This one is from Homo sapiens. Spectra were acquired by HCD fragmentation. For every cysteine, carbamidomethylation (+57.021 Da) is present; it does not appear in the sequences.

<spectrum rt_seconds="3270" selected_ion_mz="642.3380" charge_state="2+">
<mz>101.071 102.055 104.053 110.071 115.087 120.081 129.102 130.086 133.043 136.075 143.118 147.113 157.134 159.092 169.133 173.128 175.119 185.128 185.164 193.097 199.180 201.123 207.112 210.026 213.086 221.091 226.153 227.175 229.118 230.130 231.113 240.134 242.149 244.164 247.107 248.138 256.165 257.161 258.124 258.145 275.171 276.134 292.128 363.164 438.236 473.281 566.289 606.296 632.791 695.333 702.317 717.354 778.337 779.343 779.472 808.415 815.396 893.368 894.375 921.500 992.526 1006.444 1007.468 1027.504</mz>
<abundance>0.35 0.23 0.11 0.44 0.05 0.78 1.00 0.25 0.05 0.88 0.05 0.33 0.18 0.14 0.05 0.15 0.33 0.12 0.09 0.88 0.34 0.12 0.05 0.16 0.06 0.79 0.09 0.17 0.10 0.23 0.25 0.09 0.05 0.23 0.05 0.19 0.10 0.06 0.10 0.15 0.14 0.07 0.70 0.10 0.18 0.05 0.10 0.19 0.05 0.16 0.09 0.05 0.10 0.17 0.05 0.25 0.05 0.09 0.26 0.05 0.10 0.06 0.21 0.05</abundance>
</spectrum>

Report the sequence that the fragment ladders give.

The precursor is at m/z 642.3380, its charge is 2+, and its neutral mass is 1282.661 Da.

Starting from water plus a proton (19.018), the y series reads from the C-terminus:
y1 147.113: +128.095 = K
y2 275.171: +128.058 = Q
y3 438.236: +163.065 = Y
y4 566.289: +128.053 = Q
y5 695.333: +129.044 = E
y6 808.415: +113.082 = L/I
y7 921.500: +113.085 = L/I
Remainder from the last y ion to MH+: 362.17 = a stretch that the mass alone does not identify

For the b series, read from the N-terminus and start from a proton (1.007):
b2 221.091: +220.084 = a gap consistent with G + Y
b3 292.128: +71.037 = A
b4 363.164: +71.036 = A

Combined: [220.084]AALLEQYQK. These steps give only the mass of each gap. Read L as L or I.

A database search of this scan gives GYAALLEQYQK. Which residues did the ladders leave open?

220.084: GY, 220.085 by calculation
Peptide mass: 1282.656 Da (calculated).

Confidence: 90%
Fragment annotation: 147.113 = y_1; 275.171 = y_2; 438.236 = y_3; 566.289 = y_4; 695.333 = y_5; 808.415 = y_6; 921.500 = y_7; 221.091 = b_2; 292.128 = b_3; 363.164 = b_4; 129.102 = y_1-H2O; 130.086 = y_1-NH3; 257.161 = y_2-H2O; 258.145 = y_2-NH3; 193.097 = a_2; 256.165 = AAL internal; 101.071 = Q immonium; 102.055 = E immonium; 136.075 = Y immonium